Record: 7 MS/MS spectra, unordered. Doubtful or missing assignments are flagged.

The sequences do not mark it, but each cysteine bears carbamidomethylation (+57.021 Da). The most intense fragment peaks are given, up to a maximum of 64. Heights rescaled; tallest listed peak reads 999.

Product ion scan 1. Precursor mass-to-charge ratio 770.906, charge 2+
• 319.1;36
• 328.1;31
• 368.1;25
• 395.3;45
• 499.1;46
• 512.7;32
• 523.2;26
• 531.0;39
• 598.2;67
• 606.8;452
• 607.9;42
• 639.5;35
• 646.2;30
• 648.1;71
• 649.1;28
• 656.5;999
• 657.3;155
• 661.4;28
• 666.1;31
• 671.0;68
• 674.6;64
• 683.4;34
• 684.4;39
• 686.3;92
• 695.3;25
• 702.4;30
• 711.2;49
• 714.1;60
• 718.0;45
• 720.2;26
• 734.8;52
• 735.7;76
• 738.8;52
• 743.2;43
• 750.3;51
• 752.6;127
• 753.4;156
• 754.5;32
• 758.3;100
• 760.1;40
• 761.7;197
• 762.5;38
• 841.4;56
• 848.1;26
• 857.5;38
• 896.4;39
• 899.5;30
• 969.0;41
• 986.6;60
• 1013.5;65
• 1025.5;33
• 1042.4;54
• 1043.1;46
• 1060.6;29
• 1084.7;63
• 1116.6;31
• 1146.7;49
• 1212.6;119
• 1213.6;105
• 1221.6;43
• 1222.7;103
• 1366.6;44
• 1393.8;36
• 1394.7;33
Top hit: IDVPEEGRLPDATK with an M+1 precursor (firm)
Share of listed intensity explained: 46%
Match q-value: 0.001
Protein match: L-ascorbate peroxidase (KP509_19G017000, A0A8T2SJ31)
Position in protein: 123-136
Organism: Ceratopteris richardii
Order not shown by the fragments: I1-D2, P4-E5, G7-R8, L9-D11, A12-T13
Labelled peaks: y3+ 319.1 | b3+ 328.1 | y11++ 606.8 | y12++ 656.5 | b6+ 683.4 | precursor-H2O++ 761.7 | y8+ 857.5 | b8+ 896.4 | y9+ 986.6 | y11+ 1212.6 | y11+ isotope 1213.6 | b11+ 1221.6 | b13+ 1393.8 | b13+ isotope 1394.7

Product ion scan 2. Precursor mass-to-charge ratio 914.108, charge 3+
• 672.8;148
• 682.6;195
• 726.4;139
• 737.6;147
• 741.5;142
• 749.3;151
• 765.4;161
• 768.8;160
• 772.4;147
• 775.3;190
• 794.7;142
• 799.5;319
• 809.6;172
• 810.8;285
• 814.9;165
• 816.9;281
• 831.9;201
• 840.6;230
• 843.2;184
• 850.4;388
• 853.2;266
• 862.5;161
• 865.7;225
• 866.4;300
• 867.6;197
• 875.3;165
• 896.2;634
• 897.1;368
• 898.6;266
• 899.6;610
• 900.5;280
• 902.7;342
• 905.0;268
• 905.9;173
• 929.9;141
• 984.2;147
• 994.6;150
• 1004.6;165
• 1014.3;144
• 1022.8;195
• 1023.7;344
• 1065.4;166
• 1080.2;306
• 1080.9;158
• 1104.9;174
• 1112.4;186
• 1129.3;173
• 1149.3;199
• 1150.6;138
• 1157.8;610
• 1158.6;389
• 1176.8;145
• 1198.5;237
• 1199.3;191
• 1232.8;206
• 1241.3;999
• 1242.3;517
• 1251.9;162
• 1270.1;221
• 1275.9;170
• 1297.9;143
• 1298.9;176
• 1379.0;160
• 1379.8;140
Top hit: LAELGVLHW[Dioxidation]VLDADNYEHDEELK (speculative)
Labelled peaks: y7+ 899.6 | y7+ isotope 900.5 | y18++ 1129.3 | b10+ 1150.6 | y19++ 1157.8 | b20++ 1176.8 | b21++ 1241.3 | b22++ 1297.9

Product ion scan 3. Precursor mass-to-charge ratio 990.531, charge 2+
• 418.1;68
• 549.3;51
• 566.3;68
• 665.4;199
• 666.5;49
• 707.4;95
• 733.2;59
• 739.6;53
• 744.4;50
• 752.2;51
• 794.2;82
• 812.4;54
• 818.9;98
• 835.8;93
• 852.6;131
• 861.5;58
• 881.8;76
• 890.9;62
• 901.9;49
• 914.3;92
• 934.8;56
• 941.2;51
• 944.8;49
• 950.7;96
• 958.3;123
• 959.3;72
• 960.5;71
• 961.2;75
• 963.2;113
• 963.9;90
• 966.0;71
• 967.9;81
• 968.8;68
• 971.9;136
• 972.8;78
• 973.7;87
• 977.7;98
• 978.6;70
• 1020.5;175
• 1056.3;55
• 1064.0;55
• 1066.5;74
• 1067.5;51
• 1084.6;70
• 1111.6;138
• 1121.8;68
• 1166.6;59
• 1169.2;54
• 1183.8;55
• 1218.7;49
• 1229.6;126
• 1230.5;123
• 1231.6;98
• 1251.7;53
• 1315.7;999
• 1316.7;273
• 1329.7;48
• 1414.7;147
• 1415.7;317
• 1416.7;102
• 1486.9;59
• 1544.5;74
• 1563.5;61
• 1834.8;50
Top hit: PLQQVVPVVPSAM[Oxidation]ADAVSR (fair)
Labelled peaks: b5-NH3+ 549.3 | b5+ 566.3 | b6+ 665.4 | b6+ isotope 666.5 | b7-H2O+ 744.4 | b8+ 861.5 | y10+ 1020.5 | y12+ 1218.7 | y13+ 1315.7 | y13+ isotope 1316.7 | y14+ 1414.7 | b14-H2O+ 1415.7 | b14-H2O+ isotope 1416.7

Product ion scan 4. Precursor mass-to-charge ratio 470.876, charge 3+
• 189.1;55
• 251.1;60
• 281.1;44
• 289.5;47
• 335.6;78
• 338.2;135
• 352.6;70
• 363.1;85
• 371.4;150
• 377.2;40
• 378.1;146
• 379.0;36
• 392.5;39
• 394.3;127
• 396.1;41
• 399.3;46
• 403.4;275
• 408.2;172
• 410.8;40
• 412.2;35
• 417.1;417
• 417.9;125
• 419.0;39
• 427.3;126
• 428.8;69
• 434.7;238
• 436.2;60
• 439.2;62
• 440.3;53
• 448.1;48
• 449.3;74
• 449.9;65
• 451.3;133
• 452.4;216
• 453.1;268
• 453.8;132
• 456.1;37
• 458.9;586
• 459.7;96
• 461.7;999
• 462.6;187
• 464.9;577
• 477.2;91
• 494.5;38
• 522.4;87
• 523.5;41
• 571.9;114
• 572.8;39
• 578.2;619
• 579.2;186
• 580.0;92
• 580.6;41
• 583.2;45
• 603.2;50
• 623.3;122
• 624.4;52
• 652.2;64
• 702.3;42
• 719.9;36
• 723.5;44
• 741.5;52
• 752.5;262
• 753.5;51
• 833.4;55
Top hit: LHN[Deamidated]GCSYTVCAK (good)
Share of listed intensity explained: 40%
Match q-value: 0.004
Order not shown by the fragments: L1-H2, N3-C5, C10-K12
Labelled peaks: b2+ 251.1 | a3+ 338.2 | y6++ 371.4 | y3+ 378.1 | y3+ isotope 379.0 | b7-H2O++ 408.2 | b7++ 417.1 | b8-H2O++ 458.9 | precursor-H2O+++ 464.9 | y4+ 477.2 | y10-H2O++ 571.9 | y5+ 578.2 | y5+ isotope 579.2 | b5+ 583.2 | y6+ 741.5 | b7+ 833.4

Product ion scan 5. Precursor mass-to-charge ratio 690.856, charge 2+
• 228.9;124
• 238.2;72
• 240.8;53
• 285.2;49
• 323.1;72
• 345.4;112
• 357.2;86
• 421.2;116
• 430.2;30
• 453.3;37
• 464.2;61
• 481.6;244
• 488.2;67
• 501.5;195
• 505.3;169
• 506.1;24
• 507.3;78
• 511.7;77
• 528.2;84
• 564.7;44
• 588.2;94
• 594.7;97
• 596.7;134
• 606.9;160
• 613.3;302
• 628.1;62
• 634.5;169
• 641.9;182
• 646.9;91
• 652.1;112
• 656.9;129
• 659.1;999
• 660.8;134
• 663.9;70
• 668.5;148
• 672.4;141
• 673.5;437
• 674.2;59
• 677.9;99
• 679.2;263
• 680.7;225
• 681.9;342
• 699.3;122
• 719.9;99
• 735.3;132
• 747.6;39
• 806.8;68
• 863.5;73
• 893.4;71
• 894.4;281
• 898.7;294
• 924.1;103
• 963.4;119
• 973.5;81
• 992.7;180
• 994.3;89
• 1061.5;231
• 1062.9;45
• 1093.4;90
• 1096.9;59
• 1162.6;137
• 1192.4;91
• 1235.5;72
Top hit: STVTVSATKPM[Oxidation]DK (good)
Share of listed intensity explained: 11%
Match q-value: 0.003
Protein match: Uncharacterized protein (KP509_06G054100, A0A8T2UKD7)
Position in protein: 249-261
Organism: Ceratopteris richardii
Order not shown by the fragments: S1-T4, S6-A7, K9-K13
Labelled peaks: y5+ 634.5 | precursor-H2O++ 681.9 | y6+ 735.3 | b8+ 747.6 | y8+ 893.4 | y9+ 992.7

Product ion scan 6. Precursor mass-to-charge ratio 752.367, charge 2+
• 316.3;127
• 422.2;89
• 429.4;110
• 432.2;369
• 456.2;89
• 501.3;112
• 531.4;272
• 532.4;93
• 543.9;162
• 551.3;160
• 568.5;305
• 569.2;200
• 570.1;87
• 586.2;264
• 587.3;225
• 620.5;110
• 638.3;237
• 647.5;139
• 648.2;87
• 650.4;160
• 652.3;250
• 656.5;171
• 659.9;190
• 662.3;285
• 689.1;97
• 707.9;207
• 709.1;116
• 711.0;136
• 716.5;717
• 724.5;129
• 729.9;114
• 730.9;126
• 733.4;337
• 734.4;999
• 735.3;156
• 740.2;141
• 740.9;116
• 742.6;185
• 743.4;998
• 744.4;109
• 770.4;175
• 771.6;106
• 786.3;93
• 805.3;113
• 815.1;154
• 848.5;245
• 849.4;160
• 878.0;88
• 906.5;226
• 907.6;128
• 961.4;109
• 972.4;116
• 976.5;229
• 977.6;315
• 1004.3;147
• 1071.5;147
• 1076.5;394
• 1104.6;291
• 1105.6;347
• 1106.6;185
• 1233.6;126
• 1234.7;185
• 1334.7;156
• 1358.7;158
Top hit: APTEQQDAMVSGLR with an M+1 precursor (firm)
Share of listed intensity explained: 30%
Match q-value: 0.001
Protein match: Stress-response A/B barrel domain-containing protein (KP509_24G007900, A0A8T2RT43)
Position in protein: 89-102
Organism: Ceratopteris richardii
Order not shown by the fragments: S11-R14
Labelled peaks: y4+ 432.2 | y5+ 531.4 | y5+ isotope 532.4 | b6-NH3+ 638.3 | y6+ 662.3 | y13++ 716.5 | y7+ 733.4 | b7+ 770.4 | y8+ 848.5 | y8+ isotope 849.4 | b9+ 972.4 | y9+ 976.5 | b10+ 1071.5 | y10+ 1104.6 | y11+ 1233.6 | y12+ 1334.7

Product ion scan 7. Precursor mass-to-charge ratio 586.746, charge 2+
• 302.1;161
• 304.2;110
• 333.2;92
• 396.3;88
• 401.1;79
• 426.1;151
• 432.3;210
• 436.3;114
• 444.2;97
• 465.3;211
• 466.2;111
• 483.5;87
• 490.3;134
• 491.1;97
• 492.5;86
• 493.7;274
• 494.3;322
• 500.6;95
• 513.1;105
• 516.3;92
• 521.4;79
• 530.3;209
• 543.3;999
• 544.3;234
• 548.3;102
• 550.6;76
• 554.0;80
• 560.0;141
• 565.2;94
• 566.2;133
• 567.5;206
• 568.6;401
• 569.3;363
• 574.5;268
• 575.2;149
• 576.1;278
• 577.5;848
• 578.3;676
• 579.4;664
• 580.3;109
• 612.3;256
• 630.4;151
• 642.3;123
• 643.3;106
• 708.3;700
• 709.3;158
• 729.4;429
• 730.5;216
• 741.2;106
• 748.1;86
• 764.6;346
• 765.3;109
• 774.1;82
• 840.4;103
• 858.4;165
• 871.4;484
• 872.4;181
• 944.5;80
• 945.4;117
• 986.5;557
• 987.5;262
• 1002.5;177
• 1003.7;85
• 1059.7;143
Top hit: N[Deamidated]GEYEFQER (firm)
Share of listed intensity explained: 31%
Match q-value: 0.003
Protein match: Uncharacterized protein (KP509_16G049100, A0A8T2SYN6)
Position in protein: 140-148
Organism: Ceratopteris richardii
Order not shown by the fragments: N1-E3, E8-R9
Labelled peaks: b3+ 302.1 | y2+ 304.2 | y3+ 432.3 | y6++ 436.3 | b4+ 465.3 | b5-H2O+ 576.1 | precursor-H2O++ 577.5 | y4+ 579.4 | y4+ isotope 580.3 | y5+ 708.3 | y5+ isotope 709.3 | b6+ 741.2 | y6+ 871.4 | y6+ isotope 872.4

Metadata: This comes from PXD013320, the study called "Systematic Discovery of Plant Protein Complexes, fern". Material from Ceratopteris richardii was analysed. Native protein complexes of fern (Ceratopteris richardii) frond extract were separated by size exclusion chromatography to profile co-fractionating proteins. Runs are consecutive fractions of a single separation, with no treatment comparison. The protease used was trypsin. The peptides were measured on Orbitrap Fusion. Fragment masses are of low resolution, good to about 0.5 m/z.